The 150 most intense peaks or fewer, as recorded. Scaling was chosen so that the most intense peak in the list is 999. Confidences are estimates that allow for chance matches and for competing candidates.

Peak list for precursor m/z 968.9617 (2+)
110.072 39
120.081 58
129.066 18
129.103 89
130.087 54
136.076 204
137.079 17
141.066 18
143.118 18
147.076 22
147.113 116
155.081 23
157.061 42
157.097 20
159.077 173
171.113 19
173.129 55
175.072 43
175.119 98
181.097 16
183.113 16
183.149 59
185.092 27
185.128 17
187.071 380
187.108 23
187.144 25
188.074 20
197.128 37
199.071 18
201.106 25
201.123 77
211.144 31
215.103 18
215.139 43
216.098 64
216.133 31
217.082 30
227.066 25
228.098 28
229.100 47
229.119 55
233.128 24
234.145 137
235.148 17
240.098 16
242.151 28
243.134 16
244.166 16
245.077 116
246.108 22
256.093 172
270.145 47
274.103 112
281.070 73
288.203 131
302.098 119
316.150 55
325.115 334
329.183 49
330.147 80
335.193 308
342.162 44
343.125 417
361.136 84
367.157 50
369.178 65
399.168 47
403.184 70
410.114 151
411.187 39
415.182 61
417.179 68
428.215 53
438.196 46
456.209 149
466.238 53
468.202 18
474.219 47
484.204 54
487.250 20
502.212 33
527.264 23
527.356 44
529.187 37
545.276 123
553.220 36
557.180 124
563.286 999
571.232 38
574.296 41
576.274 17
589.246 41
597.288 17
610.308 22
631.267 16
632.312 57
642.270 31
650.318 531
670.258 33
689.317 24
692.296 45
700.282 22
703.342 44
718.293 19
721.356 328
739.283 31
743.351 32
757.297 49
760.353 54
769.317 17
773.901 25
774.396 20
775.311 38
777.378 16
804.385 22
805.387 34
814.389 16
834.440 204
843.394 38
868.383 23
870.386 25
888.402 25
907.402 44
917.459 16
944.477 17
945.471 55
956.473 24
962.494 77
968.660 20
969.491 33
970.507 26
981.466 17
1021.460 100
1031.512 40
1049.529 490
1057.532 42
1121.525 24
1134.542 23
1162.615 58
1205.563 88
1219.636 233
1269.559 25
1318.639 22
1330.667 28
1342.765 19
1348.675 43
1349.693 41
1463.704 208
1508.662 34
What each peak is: y(1)-H2O (129.103), y(1)-NH3 (130.087), internal GI-CO (143.118), internal SS-CO (147.076), y(1) (147.113), internal SS-H2O (157.061), internal SP-CO (157.097), a(2) (159.077), internal GI (171.113), internal SI-CO (173.129), internal SS (175.072), internal SI-H2O (183.113), internal SP (185.092), internal LA (185.128), b(2) (187.071), b(2) M+1 (188.074), internal PM-CO (201.106), internal SI (201.123), internal SQ (216.098), y(2)-H2O (216.133), internal DE-CO (217.082), internal DE-H2O (227.066), internal PM (229.100), internal ID (229.119), y(2) (234.145), y(2) M+1 (235.148), internal QL (242.151), internal DE (245.077), a(3) (246.108), b(3)-H2O (256.093), b(3) (274.103), internal DEG (302.098), internal SID (316.150), internal ISQ (329.183), internal PMT (330.147), y(3) (335.193), b(4)-H2O (343.125), b(4) (361.136), internal SSID (403.184), internal IDEG (415.182), internal SPMT (417.179), b(5)-H2O (456.209), y(4) (466.238), b(5) (474.219), y(5)-H2O (545.276), y(5) (563.286), b(6)-H2O (571.232), b(6) (589.246), y(6)-H2O (632.312), y(6) (650.318), b(7)-H2O (700.282), y(7)-H2O (703.342), b(7) (718.293), y(7) (721.356), b(8)-H2O (757.297), b(8) (775.311), y(8) (834.440), b(9)-H2O (870.386), b(9) (888.402), y(9)-NH3 (945.471), y(9) (962.494), y(10)-H2O (1031.512), y(10) (1049.529), y(11) (1162.615), y(12) (1219.636), y(13)-H2O (1330.667), y(13) (1348.675), y(14) (1463.704)
Peptide: DASSIDEGISQLASPMTSK
ID confidence: 99%
Chemical formula: C79H133N21O33S
Precursor mass error: -0.4 ppm
Explained intensity: 68%
Bonds covered: 17 of 18
Measured neutral mass: 1935.909 Da

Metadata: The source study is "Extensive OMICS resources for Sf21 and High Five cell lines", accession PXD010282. Species in the dataset: Spodoptera frugiperda and Trichoplusia ni. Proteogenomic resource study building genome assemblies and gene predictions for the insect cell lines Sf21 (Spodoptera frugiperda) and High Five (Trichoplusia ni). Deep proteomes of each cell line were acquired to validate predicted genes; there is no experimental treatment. Experimental condition: strain: Sf21; material: cells; extract: tryptic peptides, high pH reversed-phase prefractionated; method: MaxQuant Andromeda peak list, HCD FTMS. Protein digestion was performed with trypsin. Processing: isotope clusters collapsed and converted to charge 1; other peaks left as measured.